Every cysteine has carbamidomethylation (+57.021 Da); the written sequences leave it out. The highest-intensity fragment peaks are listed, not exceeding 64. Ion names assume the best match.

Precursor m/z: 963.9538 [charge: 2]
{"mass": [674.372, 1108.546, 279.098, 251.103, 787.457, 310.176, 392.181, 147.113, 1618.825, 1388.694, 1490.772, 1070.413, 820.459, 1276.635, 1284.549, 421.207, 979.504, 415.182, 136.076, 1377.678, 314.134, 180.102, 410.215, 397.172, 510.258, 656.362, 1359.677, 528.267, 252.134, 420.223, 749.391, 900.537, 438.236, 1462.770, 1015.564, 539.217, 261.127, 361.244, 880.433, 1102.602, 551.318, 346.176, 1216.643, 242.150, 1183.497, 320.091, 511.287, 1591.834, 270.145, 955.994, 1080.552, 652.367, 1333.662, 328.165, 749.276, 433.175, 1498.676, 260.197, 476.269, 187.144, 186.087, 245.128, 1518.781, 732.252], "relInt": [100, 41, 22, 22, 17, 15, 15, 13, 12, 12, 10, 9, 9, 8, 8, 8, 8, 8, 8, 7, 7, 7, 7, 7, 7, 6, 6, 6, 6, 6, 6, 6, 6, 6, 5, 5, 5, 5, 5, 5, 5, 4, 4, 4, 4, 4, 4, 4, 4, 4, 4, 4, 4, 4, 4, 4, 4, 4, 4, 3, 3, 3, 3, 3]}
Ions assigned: 147.113 y1 +K; 260.197 y2 +I; 361.244 y3 +T; 476.269 y4 +D; 674.372 y6 +PT; 787.457 y7 +I; 900.537 y8 +I; 1015.564 y9 +D; 1102.602 y10 +S; 1216.643 y11 +N; 1388.694 y13 +GD; 279.098 b2 +DY; 392.181 b3 +L; 539.217 b4 +M(ox); 656.362 y6-H2O; 251.103 a2; 261.127 internal LM(ox); 314.134 internal PTD; 320.091 internal M(ox)GD; 415.182 internal PTDT; 433.175 internal LM(ox)GD; 528.267 internal PTDTI; 136.076 immonium Y
Candidates, best first:
- DYLM(ox)GDNSDIIPTDTIK, confident
PTMs: oxidation on M4
Monoisotopic mass: 1925.8928 Da
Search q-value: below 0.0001
Protein: Uricase (uox, A0A8C4IAE6)
Residues: 51-67
Species: Dicentrarchus labrax
Measured neutral mass: 1925.893 Da
Order taken from the database: D1-Y2, G5-D6, P12-T13

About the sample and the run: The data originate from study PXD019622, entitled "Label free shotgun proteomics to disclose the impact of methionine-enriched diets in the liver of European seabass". Organism of origin: Dicentrarchus labrax. Experimental condition: material: liver; time: 85 days of feeding. Cleavage enzyme: trypsin. These spectra were measured on Q Exactive.